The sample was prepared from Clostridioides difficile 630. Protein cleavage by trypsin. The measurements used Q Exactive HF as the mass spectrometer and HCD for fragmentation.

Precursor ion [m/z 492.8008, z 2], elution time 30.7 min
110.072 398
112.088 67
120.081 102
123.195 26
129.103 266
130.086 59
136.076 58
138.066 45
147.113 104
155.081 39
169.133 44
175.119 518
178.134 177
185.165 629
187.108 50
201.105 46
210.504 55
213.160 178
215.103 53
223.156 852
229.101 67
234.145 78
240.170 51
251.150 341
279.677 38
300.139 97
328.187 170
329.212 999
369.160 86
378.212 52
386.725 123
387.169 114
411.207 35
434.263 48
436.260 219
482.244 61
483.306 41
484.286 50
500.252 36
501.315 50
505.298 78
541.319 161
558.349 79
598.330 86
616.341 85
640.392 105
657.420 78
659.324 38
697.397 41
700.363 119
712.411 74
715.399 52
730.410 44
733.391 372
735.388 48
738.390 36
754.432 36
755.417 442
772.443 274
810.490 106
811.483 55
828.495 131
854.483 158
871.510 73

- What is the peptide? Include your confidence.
  IVDVNIRR
Match probability: 0.99
Other candidates: nothing close

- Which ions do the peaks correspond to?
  {"R-NH3 immonium": 112.088, "y1": 175.119, "a2": 185.165, "internal VD-CO": 187.108, "b2": 213.160, "internal VD": 215.103, "y4²⁺": 279.677, "b3": 328.187, "y5²⁺": 329.212, "y6-NH3²⁺": 378.212, "y6²⁺": 386.725, "y7²⁺": 436.260, "internal VNIR": 483.306, "prec-NH3²⁺": 484.286, "y4-NH3": 541.319, "y4": 558.349, "y5-NH3": 640.392, "y5": 657.420, "y6-H2O": 754.432, "y6-NH3": 755.417, "y6": 772.443, "b7": 810.490, "y7-NH3": 854.483, "y7": 871.510}

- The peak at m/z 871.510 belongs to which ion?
  The annotation at m/z 871.510 is y7, which stands for the last 7 residues (VDVNIRR), charge 1+.

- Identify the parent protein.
  Stage 0 sporulation protein A homolog (CD630_17820, Q186Z2), residues 208 to 215.